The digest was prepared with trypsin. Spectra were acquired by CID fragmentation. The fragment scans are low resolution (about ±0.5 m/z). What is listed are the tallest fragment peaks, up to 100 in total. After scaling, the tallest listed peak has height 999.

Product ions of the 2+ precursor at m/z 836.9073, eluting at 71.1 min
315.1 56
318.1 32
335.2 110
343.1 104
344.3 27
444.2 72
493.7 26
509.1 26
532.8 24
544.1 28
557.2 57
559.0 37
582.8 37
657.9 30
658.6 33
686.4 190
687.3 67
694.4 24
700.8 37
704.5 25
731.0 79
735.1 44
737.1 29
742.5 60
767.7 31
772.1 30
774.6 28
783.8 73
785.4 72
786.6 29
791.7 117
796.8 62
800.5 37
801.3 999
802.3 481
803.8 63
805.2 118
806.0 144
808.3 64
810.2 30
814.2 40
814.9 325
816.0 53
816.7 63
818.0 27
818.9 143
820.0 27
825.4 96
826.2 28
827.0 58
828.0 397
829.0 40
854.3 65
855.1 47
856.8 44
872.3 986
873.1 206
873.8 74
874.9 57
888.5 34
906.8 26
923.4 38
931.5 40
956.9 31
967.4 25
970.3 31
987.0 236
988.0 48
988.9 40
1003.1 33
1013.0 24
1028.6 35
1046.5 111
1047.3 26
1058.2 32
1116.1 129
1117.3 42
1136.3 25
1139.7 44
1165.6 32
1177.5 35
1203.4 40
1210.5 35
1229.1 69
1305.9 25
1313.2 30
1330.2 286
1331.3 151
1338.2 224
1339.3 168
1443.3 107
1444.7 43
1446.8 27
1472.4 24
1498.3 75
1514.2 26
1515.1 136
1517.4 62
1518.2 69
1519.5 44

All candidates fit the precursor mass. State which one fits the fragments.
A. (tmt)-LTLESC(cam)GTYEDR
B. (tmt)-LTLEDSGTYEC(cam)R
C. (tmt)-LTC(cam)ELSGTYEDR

Best fit: B

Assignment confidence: 0.99
Annotation: 315.1 -> a1 | 335.2 -> y2 | 343.1 -> b1 | 444.2 -> b2 | 557.2 -> b3 | 686.4 -> b4 | 687.3 -> b4 13C | 801.3 -> b5 | 802.3 -> b5 13C | 828.0 -> precursor-H2O++ | 872.3 -> y7 | 873.1 -> y7 13C | 888.5 -> b6 | 987.0 -> y8 | 988.0 -> y8 13C | 1046.5 -> b8 | 1047.3 -> b8 13C | 1116.1 -> y9 | 1117.3 -> y9 13C | 1330.2 -> y11 | 1331.3 -> y11 13C | 1338.2 -> b10 | 1339.3 -> b10 13C